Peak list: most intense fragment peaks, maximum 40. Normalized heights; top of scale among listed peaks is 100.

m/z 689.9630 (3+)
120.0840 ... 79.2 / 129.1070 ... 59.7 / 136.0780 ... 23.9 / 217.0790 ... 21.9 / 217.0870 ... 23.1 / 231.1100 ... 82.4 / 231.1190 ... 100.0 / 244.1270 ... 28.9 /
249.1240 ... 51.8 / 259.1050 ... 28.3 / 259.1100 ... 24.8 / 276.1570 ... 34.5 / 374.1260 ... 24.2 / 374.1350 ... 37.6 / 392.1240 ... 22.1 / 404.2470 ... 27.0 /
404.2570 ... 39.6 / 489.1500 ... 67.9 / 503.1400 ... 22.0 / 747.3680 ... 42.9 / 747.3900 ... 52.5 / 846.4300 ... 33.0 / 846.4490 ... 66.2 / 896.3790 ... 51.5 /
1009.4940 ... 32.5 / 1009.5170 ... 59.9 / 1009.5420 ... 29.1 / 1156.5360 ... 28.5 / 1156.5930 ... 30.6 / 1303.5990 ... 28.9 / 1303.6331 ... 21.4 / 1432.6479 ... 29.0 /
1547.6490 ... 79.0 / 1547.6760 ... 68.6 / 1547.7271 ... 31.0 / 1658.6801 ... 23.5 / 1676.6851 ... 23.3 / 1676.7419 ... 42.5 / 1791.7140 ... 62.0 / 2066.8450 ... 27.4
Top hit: EFDEDEM(ox)FYVDLDKKE, very strong
PTMs: oxidation on M7
Chemical formula: C91H130N18O35S
Precursor mass error: +0.2 ppm
Bonds covered: 11 of 15
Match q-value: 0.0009
Source protein: HLA class II histocompatibility antigen, DP alpha 1 chain (HLA-DPA1, P20036)
Species: Homo sapiens
Measured neutral mass: 2066.867 Da
Stretches of unproven order: E1-F2, D11-D13, K15-E16
Peak assignments: imm. Y (136.0780) | a2 (249.1240) | b2-H2O (259.1100) | y2 (276.1570) | b3-H2O (374.1350) | y3 (404.2470) | y6 (747.3900) | y7 (846.4490) | y14²⁺ (896.3790) | y8 (1009.5170) | y9 (1156.5930) | y10 (1303.6331) | y11 (1432.6479) | y12 (1547.6760) | y13 (1676.7419)

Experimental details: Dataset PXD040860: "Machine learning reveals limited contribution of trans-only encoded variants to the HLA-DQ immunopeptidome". Taxon: Homo sapiens. The sample: run type: fraction series; strain: IHW09084; material: HLA-homozygous B lymphoblastoid cells; medium: RPMI with 15% fetal bovine serum and sodium pyruvate; extract: HLA-DQ-bound peptides (SPVL3 antibody affinity eluate); fraction: RP-HPLC fraction 23. Data were acquired on peptides that had not been treated with a protease. What were the spectra measured on? TripleTOF 5600.